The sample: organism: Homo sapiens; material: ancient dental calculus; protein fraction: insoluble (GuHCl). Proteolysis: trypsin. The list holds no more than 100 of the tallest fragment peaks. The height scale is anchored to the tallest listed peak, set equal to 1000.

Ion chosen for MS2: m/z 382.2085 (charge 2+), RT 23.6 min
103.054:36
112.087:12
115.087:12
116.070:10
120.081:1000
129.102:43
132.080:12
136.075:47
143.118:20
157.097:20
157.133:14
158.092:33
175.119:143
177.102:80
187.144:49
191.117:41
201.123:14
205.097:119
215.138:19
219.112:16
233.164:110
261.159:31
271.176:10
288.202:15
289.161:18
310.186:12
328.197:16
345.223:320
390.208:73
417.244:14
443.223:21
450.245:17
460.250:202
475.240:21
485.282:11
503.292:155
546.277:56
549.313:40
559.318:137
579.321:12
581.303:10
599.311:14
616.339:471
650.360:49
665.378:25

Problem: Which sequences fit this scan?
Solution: FGVN(+0.98)GIR, 0.99

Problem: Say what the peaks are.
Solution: 120.081 = F immonium; 616.339 = y6; 345.223 = y3; 460.250 = y4; 175.119 = y1; 559.318 = y5; 205.097 = b2; 177.102 = a2; 129.102 = internal GV-CO; 158.092 = y1-NH3; 443.223 = y4-NH3; 157.097 = internal GV; 328.197 = y3-NH3; 288.202 = y2; 599.311 = y6-NH3; 112.087 = R-NH3 immonium; 271.176 = y2-NH3

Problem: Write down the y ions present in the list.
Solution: y1, y2, y3, y4, y5 and y6.

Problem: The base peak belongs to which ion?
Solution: At m/z 120.081 the ion is F immonium, which denotes the immonium ion of phenylalanine.

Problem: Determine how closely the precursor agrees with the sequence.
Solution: The calculated m/z is 382.2085, so the error is 0.0 ppm.